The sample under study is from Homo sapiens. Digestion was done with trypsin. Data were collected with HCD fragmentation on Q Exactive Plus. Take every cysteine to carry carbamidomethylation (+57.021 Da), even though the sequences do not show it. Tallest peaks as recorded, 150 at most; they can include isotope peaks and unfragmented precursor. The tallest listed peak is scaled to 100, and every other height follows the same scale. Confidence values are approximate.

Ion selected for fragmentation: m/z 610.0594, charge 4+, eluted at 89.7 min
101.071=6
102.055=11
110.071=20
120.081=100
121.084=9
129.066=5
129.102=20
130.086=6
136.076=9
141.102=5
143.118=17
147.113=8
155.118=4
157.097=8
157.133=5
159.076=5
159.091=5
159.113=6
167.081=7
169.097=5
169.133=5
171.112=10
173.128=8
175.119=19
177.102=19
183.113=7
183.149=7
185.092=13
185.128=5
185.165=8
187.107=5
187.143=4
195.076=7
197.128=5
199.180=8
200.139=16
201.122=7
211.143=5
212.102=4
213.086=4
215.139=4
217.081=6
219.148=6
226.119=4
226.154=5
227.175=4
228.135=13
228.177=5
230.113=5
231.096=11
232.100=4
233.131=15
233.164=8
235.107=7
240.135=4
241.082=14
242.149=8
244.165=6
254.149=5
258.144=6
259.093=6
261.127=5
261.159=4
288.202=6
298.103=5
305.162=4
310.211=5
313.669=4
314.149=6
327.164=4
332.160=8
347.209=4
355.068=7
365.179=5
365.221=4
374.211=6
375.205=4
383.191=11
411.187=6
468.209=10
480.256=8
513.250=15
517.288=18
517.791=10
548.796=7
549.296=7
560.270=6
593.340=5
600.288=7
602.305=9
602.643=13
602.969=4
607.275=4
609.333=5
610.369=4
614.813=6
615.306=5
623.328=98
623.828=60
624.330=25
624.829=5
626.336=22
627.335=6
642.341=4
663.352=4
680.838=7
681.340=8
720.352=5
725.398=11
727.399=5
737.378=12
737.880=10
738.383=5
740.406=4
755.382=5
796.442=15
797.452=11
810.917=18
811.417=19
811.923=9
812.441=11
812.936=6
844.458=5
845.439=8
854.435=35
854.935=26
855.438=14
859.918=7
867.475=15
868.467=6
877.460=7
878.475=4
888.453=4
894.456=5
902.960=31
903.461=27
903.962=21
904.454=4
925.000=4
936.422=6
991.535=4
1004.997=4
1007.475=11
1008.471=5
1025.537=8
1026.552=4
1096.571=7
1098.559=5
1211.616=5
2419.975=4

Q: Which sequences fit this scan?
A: EEGLGFPSFLDPDRHFLSAFR, probability 90%

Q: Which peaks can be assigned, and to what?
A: a1 at 102.055, immonium H at 110.071, immonium F at 120.081, immonium F 13C at 121.084, internal-GL-CO at 143.118, internal-PS-CO at 157.097, internal-SA at 159.076, internal-PS-H2O at 167.081, internal-GL at 171.112, internal-LS-CO at 173.128, y1 at 175.119, internal-LS-H2O at 183.113, internal-PS at 185.092, internal-LS at 201.122, internal-DP at 213.086, internal-GLG at 228.135, a2 at 231.096, a2 13C at 232.100, internal-FL-CO at 233.164, internal-SF at 235.107, b2-H2O at 241.082, b2 at 259.093, internal-FL at 261.159, b3-H2O at 298.103, y2-NH3 at 305.162, internal-FPS-H2O at 314.149, internal-FPS at 332.160, internal-GLGF at 375.205, b4-H2O at 411.187, b5-H2O at 468.209, y4 at 480.256, y8 2+ at 517.288, y8 2+ 13C at 517.791, internal-PSFLD at 560.270, y5 at 593.340, y15 3+ at 602.305, y15 3+ 13C at 602.643, y10-NH3 2+ at 614.813, y10 2+ at 623.328, y10 2+ 13C at 623.828, y10 2+ 13C2 at 624.330, y10 2+ 13C3 at 624.829, y11 2+ at 680.838, y11 2+ 13C at 681.340, y12 2+ at 737.378, y12 2+ 13C at 737.880, y12 2+ 13C2 at 738.383, y6 at 740.406, y13 2+ at 810.917, y13 2+ 13C at 811.417, y13 2+ 13C2 at 811.923, y14 2+ at 854.435, y14 2+ 13C at 854.935, y14 2+ 13C2 at 855.438, y7 at 877.460, y15 2+ at 902.960, y15 2+ 13C at 903.461, y15 2+ 13C2 at 903.962, y17 2+ at 1004.997

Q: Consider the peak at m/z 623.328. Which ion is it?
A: That's y10 2+ at m/z 623.328, in other words the last 10 residues (PDRHFLSAFR), charge 2+.

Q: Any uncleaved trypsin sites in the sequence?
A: The count is 1, after R14.

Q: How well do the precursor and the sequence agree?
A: Using the theoretical m/z of 610.0538, one obtains an error of +9.1 ppm.

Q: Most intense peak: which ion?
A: You are looking at immonium F at m/z 120.081, which corresponds to the immonium ion of phenylalanine.